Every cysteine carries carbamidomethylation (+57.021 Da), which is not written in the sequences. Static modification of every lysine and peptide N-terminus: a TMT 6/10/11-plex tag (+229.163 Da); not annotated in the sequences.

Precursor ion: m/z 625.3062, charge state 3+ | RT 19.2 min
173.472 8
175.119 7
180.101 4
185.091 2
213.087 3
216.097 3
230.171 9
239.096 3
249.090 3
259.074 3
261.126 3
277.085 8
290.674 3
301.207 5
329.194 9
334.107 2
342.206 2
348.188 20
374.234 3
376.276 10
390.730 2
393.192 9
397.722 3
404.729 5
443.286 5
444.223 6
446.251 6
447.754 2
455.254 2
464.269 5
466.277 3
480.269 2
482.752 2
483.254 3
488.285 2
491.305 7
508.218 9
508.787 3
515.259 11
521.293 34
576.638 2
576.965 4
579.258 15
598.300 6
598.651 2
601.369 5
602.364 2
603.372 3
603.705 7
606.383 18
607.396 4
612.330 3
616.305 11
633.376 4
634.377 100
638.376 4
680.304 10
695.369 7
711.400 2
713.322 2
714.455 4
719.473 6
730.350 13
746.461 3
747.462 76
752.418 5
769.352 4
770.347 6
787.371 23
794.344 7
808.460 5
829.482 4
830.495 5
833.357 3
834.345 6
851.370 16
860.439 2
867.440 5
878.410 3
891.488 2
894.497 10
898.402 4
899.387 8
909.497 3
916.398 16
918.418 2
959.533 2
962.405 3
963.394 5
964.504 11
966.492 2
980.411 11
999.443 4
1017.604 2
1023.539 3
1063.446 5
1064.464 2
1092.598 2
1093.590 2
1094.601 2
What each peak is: y1 +R 175.119, y3 +AM[+15.9949] 393.192, y4 +D 508.218, y5 +A 579.258, y6 +T 680.304, y7 +N 794.344, y8 +G 851.370, y9 +E 980.411, b1 +A 301.207, b2 +Y 464.269, b3 +G 521.293, b4 +L 634.377, b5 +L 747.462, b6 +M[+15.9949] 894.497, b7 +E 1023.539, y3-64 329.194, y4-64 444.223, y5-64 515.259, y6-64 616.305, y7-64 730.350, y8-64 787.371, y8-18 833.357, y8-17 834.345, y9-18 962.405, y10-64 1063.446, b6-64 830.495, a4 606.383, internal NT 216.097, internal M[+15.9949]E-28 249.090, internal M[+15.9949]E-18 259.074, internal LM[+15.9949] 261.126, internal M[+15.9949]E 277.085, internal M[+15.9949]EG 334.107, intact tag 230.171
Hits:
1) AYGLLM[+15.9949]EGNTADAM[+15.9949]R - 99%
Modifications: oxidation on M6 and oxidation on M14 | Molecular formula: C75[13C]4H129N20[15N]O27S2 | Monoisotopic mass: 1872.8913 Da | Precursor error: +2.9 ppm | Bonds covered: 13 of 14 | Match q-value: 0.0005 | Measured neutral mass: 1872.897 Da | Order not fixed by the main ion series: A13-M14

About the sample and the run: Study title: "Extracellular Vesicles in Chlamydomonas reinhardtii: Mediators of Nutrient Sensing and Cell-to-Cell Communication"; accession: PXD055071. Species: Chlamydomonas reinhardtii. Conditions of this sample: material: extracellular vesicles from culture medium. The digest was prepared with trypsin. Precursors were fragmented using HCD; instrument: Orbitrap Fusion.